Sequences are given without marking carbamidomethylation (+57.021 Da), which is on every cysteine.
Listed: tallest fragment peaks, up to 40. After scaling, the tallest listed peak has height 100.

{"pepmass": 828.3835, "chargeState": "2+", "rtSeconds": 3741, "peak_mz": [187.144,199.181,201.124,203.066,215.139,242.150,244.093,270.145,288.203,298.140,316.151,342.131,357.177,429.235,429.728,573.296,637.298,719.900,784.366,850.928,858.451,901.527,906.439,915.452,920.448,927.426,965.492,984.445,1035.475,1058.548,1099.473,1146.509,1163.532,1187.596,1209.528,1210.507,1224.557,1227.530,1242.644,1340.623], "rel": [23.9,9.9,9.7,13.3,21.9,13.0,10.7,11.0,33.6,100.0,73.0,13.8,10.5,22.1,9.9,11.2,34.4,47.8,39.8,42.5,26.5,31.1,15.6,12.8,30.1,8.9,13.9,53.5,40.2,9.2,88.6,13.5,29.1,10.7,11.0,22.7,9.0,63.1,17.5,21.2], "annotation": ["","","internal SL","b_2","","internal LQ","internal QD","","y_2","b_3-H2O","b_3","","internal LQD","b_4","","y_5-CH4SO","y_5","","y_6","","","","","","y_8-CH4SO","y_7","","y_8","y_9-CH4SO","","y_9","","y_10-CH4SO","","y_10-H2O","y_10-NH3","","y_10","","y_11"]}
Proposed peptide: DSLLQDGE[Methyl]FSM[Oxidation]DLR, strong, 90%
Molecular formula: C69H110N18O27S
Matched intensity: 68%
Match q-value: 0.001
Protein: Profilin-1 (PFN1, P07737)
Protein's organism: Homo sapiens
Neutral mass: 1654.752 Da
Stretches of unproven order: D1-S2, S10-D12, L13-R14

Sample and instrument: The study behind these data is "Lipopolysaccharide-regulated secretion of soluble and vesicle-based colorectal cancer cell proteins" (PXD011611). Species: Homo sapiens. Recorded for this sample: health: colorectal cancer. The enzyme used for digestion was trypsin. Acquisition: HCD on Q Exactive.